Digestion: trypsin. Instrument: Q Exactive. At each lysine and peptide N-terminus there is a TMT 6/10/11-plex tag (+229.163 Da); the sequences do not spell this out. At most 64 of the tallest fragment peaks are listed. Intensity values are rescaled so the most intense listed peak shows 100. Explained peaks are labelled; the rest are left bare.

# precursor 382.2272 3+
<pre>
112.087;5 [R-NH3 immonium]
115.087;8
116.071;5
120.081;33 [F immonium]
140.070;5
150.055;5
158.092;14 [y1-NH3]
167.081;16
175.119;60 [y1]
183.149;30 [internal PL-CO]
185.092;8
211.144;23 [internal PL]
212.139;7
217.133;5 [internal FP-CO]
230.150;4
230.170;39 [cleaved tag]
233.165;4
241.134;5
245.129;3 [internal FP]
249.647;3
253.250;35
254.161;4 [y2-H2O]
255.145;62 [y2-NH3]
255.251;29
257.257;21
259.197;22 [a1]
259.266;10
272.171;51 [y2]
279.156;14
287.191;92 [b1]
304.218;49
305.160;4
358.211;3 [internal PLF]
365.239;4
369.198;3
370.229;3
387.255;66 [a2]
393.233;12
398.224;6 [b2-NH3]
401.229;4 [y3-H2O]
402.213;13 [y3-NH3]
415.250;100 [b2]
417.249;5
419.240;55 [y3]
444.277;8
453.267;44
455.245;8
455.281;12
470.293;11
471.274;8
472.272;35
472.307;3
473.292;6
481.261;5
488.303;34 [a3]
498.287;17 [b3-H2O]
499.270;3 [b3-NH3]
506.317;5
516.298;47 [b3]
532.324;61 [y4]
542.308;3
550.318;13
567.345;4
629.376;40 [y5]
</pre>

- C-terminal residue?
  That is arginine (R).

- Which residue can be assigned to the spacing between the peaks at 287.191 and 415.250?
  Gap: 128.059 | Match: glutamine (Q) | Residue mass: 128.059

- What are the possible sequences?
  1. GQTPLFPR | high, 99%

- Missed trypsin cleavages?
  Missed cleavages: none.

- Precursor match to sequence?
  Theoretical m/z = 382.2274, thus error = -0.5 ppm.

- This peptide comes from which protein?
  Alcohol dehydrogenase 1 (P12886, Pisum sativum), residues 59 to 66 (shared; other genes: 6).

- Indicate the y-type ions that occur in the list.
  y1, y2, y3, y4 and y5.